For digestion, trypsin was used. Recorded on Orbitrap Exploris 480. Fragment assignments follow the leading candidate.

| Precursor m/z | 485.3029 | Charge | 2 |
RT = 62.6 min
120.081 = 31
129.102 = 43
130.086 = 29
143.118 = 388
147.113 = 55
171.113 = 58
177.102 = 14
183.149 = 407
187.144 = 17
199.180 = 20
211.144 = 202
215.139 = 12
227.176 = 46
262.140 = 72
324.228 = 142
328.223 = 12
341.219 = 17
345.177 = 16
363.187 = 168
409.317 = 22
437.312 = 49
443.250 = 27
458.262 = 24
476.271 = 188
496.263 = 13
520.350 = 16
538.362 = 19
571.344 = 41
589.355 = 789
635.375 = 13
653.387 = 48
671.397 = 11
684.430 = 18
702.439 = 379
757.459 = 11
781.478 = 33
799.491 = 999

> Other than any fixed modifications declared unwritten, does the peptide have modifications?
None to report.

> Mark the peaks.
y1+ (147.113); y2+ (262.140); y3+ (363.187); y4+ (476.271); y5+ (589.355); y6+ (702.439); y7+ (799.491); b2+ (171.113); y1-H2O+ (129.102); y1-NH3+ (130.086); y3-H2O+ (345.177); y4-H2O+ (458.262); y5-H2O+ (571.344); y6-H2O+ (684.430); y7-H2O+ (781.478); a2+ (143.118); int(IP-CO) (183.149); int(LT-CO) (187.144); int(IL-CO) (199.180); int(IP) (211.144); int(LT) (215.139); int(IL) (227.176); int(IPI) (324.228); int(LLT) (328.223); int(IPIL) (437.312); int(LLTD) (443.250); int(PILLT) (538.362); int(PILLTD) (653.387)

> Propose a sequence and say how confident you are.
GIPILLTDK, probability 99%